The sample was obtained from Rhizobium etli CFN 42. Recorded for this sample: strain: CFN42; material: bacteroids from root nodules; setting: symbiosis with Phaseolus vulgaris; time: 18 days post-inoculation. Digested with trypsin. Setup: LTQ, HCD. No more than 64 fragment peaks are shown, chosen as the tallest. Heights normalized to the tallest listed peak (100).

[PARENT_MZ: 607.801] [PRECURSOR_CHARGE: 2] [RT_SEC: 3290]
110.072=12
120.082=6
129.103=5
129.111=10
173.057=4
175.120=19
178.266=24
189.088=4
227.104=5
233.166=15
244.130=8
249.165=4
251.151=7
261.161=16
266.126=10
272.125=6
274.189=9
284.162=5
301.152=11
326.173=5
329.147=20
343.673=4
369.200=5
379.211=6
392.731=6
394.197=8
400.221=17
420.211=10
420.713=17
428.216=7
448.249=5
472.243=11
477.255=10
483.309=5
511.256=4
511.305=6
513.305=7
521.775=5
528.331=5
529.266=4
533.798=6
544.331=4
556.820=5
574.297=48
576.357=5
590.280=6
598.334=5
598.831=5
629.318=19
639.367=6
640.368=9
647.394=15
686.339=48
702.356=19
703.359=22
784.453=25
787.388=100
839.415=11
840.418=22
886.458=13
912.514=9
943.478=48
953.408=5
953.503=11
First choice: N(deam)GVGVTGPYGHR
Reliability: 98%
PTMs: deamidation on N1; Calculated mass: 1213.5840 Da; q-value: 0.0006; Protein: CpaC pilus assembly Q protein (pilQ, Q2K0U6); Protein positions: 470-481; Taxon: Rhizobium etli; Residues the ladder does not order: N1-G2, P8-Y9, G10-H11
Annotation:
175.120: y1+
369.200: y3+
629.318: y5+
686.339: y6+
343.673: y6++
787.388: y7+
394.197: y7++
886.458: y8+
943.478: y9+
472.243: y9++
521.775: y10++
173.057: b2+
272.125: b3+
329.147: b4+
428.216: b5+
529.266: b6+
511.256: b6-H2O+
244.130: a3+
301.152: a4+
400.221: a5+
110.072: H immonium